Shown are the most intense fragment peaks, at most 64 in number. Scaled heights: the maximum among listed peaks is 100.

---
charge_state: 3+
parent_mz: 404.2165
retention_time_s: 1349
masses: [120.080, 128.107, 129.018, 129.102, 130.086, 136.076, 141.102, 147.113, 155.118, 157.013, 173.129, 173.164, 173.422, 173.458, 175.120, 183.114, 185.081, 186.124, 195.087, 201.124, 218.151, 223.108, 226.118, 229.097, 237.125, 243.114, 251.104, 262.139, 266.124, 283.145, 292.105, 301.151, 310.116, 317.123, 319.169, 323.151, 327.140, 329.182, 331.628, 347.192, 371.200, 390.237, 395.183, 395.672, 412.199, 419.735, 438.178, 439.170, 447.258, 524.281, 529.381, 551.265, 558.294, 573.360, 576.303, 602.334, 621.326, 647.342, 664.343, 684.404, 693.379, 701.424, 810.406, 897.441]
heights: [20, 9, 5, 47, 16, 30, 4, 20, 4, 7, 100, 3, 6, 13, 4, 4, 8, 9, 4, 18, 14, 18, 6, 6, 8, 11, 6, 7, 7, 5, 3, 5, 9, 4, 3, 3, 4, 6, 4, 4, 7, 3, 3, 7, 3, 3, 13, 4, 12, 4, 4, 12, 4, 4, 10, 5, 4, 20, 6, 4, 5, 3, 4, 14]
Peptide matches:
1) LSLSYAEGKDK - probable
2) ISLSYAEGKDK - outside chance
These differ only by I and L, which have the same mass.
Modified residues: none
Elemental formula: C53H87N13O19
Calculated mass: 1209.6241 Da
Error: +2.9 ppm
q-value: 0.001
Protein match: Organic solvent tolerance protein OstA (HMPREF0397_0253, D5RAL8)
Protein positions: 847-857
Taxon: Fusobacterium nucleatum
Precursor neutral mass: 1209.628 Da
Order taken from the database: L1-S2
Peak labels for the first candidate:
147.113: y1
262.139: y2
390.237: y3
447.258: y4
576.303: y5
647.342: y6
810.406: y7
897.441: y8
201.124: b2
129.102: y1-H2O
130.086: y1-NH3
558.294: y5-H2O
183.114: b2-H2O
173.129: a2
186.124: internal-GK
223.108: internal-SY-CO
251.104: internal-SY
301.151: internal-GKD
136.076: imm(Y)

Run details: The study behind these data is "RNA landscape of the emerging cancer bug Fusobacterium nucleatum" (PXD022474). The sample analysed here came from Fusobacterium nucleatum subsp. nucleatum ATCC 23726. Digest: trypsin. Note that the data were acquired on Orbitrap Fusion with HCD fragmentation.